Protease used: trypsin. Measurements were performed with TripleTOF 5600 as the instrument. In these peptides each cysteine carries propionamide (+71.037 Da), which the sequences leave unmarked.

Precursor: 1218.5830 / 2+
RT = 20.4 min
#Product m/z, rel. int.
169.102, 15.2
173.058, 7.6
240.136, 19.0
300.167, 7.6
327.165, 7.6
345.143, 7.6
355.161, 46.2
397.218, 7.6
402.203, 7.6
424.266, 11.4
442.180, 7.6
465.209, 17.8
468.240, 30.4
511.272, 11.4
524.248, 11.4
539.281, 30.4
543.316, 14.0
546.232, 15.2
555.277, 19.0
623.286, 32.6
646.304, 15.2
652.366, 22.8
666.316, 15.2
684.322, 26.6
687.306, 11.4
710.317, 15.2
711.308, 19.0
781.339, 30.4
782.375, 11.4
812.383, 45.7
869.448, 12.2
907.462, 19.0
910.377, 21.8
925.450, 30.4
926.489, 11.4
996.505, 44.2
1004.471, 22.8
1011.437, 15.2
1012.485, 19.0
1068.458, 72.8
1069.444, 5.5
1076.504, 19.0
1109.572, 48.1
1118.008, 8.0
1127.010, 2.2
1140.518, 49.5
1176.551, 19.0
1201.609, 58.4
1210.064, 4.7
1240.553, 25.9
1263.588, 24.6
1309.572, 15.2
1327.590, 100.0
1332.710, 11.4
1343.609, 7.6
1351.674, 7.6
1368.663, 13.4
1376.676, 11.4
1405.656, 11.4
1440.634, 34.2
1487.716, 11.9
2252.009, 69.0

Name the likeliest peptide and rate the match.
* AIPAADLSEQISTAGTEASGTGNM[Oxidation]K (confident, 99%)

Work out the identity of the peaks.
- y4, 465.21
- y6, 623.29
- y7, 710.32
- y8, 781.34
- y9, 910.38
- y10, 1011.44
- y11, 1068.46
- y13, 1240.55
- y14, 1327.59
- y23, 2252.01
- b6, 539.28
- b7, 652.37
- b10, 996.51
- b11, 1109.57
- y13-CH4SO, 1176.55
- y14-H2O, 1309.57
- y23-NH3 2+, 1118.01
- b14-NH3, 1351.67
- p-NH3 2+, 1210.06
- internal PAA, 240.14
- internal PAAD, 355.16
- internal PAADL, 468.24
- internal PAADLS, 555.28